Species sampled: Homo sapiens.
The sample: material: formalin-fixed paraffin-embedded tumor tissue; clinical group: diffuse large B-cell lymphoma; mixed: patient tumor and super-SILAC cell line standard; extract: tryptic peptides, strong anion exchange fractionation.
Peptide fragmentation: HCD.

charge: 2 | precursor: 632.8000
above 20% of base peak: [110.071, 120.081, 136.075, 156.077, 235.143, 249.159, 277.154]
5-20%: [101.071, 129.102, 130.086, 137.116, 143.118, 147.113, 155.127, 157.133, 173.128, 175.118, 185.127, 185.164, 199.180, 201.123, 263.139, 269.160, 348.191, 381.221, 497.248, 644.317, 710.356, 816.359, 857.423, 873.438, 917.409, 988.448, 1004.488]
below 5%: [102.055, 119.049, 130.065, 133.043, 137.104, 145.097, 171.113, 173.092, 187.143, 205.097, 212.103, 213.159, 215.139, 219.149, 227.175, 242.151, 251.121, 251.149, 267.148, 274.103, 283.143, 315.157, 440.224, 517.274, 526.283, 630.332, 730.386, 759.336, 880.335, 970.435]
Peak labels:
156.077  y1 +H
269.160  y2 +L
440.224  y4 +GN
497.248  y5 +G
644.317  y6 +F
759.336  y7 +D
816.359  y8 +G
917.409  y9 +T
988.448  y10 +A
277.154  b2 +YL
348.191  b3 +A
251.149  y2-H2O
970.435  y10-H2O
249.159  a2
145.097  int(AT-CO)
157.133  int(LA-CO)
173.092  int(AT)
185.127  int(LA)
205.097  int(FG)
274.103  int(TGD)
110.071  immonium H
120.081  immonium F
136.075  immonium Y
Top hit: YLATGDFGGNLH [0.99]
Elemental formula: C57H81N15O18
Theoretical neutral mass: 1263.5884 Da
Mass error: -2.3 ppm
Intensity explained: 61%
Cleavages seen: 9 of 11
From protein: Dynein axonemal assembly factor 10 (DNAAF10, Q96MX6)